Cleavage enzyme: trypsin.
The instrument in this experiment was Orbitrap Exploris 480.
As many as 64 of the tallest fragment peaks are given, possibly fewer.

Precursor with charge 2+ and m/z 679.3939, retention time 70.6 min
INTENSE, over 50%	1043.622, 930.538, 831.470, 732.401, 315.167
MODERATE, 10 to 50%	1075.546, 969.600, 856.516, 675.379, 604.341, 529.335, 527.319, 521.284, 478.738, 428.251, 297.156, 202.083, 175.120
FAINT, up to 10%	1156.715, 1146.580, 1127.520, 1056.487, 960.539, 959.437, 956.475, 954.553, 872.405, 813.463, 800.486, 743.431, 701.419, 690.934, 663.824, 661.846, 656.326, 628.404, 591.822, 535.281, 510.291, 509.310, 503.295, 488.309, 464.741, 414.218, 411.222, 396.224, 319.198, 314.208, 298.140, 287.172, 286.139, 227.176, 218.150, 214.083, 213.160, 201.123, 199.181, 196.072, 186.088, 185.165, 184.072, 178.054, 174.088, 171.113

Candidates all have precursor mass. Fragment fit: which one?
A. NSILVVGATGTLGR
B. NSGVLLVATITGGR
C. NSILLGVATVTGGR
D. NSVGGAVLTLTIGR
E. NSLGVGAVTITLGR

Final answer: A, NSILVVGATGTLGR. Looking at matched b and y ions, we get 13 for A, 6 for B, 7 for C, 3 for D and 5 for E.

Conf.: almost certain
Fragment ions:
171.113  int. LG
174.088  a(2)
175.120  y(1)
184.072  b(2)-H2O
185.165  int. LV-CO
199.181  int. IL-CO
201.123  int. SI
202.083  b(2)
213.160  int. LV
227.176  int. IL
287.172  a(3)
297.156  b(3)-H2O
298.140  b(3)-NH3
314.208  int. SIL
315.167  b(3)
411.222  b(4)-NH3
428.251  b(4)
503.295  y(5)
509.310  b(5)-H2O
510.291  b(5)-NH3
527.319  b(5)
604.341  y(6)
675.379  y(7)
732.401  y(8)
813.463  y(9)-H2O
831.470  y(9)
930.538  y(10)
1043.622  y(11)
1156.715  y(12)
Probable second peptide in the scan: GEAKPTDKEIIIDVPLATK, 3+, precursor 680.05. Ions: y(3) 319.198, y(5) 529.335, y(6) 628.404, y(7) 743.431, y(8) 856.516, b(9) 956.475, y(9) 969.600